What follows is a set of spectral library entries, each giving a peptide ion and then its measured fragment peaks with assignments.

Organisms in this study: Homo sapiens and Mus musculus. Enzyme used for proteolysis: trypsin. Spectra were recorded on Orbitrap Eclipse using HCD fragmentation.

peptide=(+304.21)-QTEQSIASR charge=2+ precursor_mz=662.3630
    158.092 / 9 <y1-17>
    175.119 / 25 <y1>
    181.472 / 7
    181.478 / 32
    216.097 / 4
    230.170 / 6
    233.180 / 5
    245.124 / 8 <y2-17>
    262.151 / 4 <y2>
    316.161 / 5 <y3-17>
    323.179 / 7
    333.188 / 9 <y3>
    359.155 / 5 <internal TEQ>
    405.278 / 5 <a1>
    428.177 / 4
    430.725 / 6
    433.273 / 15 <b1>
    446.272 / 5 <y4>
    533.304 / 9 <y5>
    534.321 / 10 <b2>
    790.404 / 8 <y7>
    791.420 / 10 <b4>
    860.442 / 11 <b5-18>
    878.453 / 21 <b5>
    891.452 / 14 <y8>
    1019.510 / 5
    1076.533 / 5
    1091.545 / 9
    1094.555 / 9
    1144.568 / 9
    1145.557 / 22
    1148.566 / 6
    1149.573 / 9
    1150.577 / 10
    1151.576 / 15
    1162.581 / 100
    1166.592 / 41
    1168.599 / 66
    1192.580 / 4
    1193.584 / 5
Estimated confidence: confident

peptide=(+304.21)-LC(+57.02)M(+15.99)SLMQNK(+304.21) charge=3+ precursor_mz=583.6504
    120.081 / 12
    153.066 / 9
    169.133 / 10
    181.473 / 10
    181.479 / 19
    217.064 / 16
    230.170 / 15
    233.180 / 12
    289.668 / 13
    305.215 / 50 <tag ion>
    317.681 / 25
    320.193 / 8
    388.288 / 31
    390.304 / 19 <a1>
    397.697 / 14
    404.283 / 14
    418.299 / 100 <b1>
    435.325 / 12
    451.320 / 73 <y1>
    487.320 / 35
    517.367 / 19
    548.337 / 9 <y2-17>
    550.335 / 11 <a2>
    565.363 / 54 <y2>
    578.329 / 82 <b2>
    664.436 / 20
    676.395 / 26 <y3-17>
    693.422 / 25 <y3>
    709.370 / 14
    725.365 / 18 <b3>
    730.388 / 13
    748.398 / 19 <b4-64>
    778.391 / 18
    784.402 / 8 <a4>
    794.386 / 30 <b4-18>
    796.402 / 27
    812.397 / 39 <b4>
    824.464 / 25 <y4>
    861.481 / 8 <b5-64>
    925.480 / 11 <b5>
Estimated confidence: confident